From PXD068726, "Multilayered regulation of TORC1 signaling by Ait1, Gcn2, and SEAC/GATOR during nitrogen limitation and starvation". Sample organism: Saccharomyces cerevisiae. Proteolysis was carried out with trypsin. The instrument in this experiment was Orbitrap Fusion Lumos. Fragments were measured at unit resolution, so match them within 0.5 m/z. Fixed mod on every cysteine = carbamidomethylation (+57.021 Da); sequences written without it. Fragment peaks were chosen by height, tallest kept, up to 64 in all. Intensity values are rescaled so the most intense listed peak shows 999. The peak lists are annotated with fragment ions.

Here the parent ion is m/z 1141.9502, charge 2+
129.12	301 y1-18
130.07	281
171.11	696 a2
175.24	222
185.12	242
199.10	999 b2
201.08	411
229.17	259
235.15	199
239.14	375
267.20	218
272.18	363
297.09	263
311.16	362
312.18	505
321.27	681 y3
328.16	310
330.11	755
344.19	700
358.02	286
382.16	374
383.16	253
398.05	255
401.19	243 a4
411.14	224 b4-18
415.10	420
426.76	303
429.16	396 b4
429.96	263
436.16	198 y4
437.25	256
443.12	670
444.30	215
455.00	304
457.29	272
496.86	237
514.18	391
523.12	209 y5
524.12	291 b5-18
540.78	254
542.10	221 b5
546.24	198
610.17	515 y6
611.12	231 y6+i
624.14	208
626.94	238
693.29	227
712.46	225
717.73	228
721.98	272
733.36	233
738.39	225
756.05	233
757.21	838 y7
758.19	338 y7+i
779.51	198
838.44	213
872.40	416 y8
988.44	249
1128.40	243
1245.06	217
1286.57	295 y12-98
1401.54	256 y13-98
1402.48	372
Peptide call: VVDDLIEDS(+79.97)DDDDFSSDSSK
Probability: 99%
Formula: C89H136N21O47P; Theoretical neutral mass: 2281.8635 Da; Precursor error: +9.8 ppm; Share of listed intensity explained: 34%; Source protein: Fe-S cluster assembly protein DRE2 (DRE2, P36152); Protein positions: 198-217; Taxon: Saccharomyces cerevisiae